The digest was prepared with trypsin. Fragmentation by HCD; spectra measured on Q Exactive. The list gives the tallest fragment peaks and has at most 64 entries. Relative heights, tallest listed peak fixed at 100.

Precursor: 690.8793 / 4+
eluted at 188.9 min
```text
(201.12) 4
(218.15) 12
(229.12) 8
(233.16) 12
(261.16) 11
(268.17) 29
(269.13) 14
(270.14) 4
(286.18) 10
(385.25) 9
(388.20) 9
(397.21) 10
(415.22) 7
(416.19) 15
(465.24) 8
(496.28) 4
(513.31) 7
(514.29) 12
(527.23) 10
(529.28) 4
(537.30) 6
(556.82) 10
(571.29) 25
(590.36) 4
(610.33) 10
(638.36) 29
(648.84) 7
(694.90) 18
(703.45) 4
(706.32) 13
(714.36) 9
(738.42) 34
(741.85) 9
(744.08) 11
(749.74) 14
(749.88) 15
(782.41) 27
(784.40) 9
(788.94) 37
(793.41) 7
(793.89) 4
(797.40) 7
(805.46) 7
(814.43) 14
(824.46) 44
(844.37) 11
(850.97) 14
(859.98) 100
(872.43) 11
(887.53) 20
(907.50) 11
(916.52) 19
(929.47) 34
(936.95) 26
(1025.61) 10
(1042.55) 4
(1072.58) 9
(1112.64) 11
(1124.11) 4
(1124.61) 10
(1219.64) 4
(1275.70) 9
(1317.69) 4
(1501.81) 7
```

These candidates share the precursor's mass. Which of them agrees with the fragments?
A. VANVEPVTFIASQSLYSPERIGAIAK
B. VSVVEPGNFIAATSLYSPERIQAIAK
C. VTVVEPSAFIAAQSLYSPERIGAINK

Answer: B, VSVVEPGNFIAATSLYSPERIQAIAK.

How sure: 99%
Peak assignments: y16 2+ at 859.98; y15 2+ at 824.46; y14 2+ at 788.94; b9 at 929.47; y13 2+ at 738.42; b3-H2O at 268.17; y11 2+ at 638.36; b8 at 782.41; y17 2+ at 916.52; y12 2+ at 694.90; int(PGNF) at 416.19; int(PGN) at 269.13; y21 3+ at 749.74; y16-H2O 2+ at 850.97; y2 at 218.15; b5 at 514.29; int(FI-CO) at 233.16; int(FI) at 261.16; y17-H2O 2+ at 907.50; y10 at 1112.64; b3 at 286.18; y9 at 1025.61; y10 2+ at 556.82; y11 at 1275.70; b4 at 385.25; int(VE) at 229.12; int(SVVE) at 415.22; y9 2+ at 513.31; b10 at 1042.55; y2-NH3 at 201.12; int(PGNFI) at 529.28; b5-H2O at 496.28; y21 2+ at 1124.11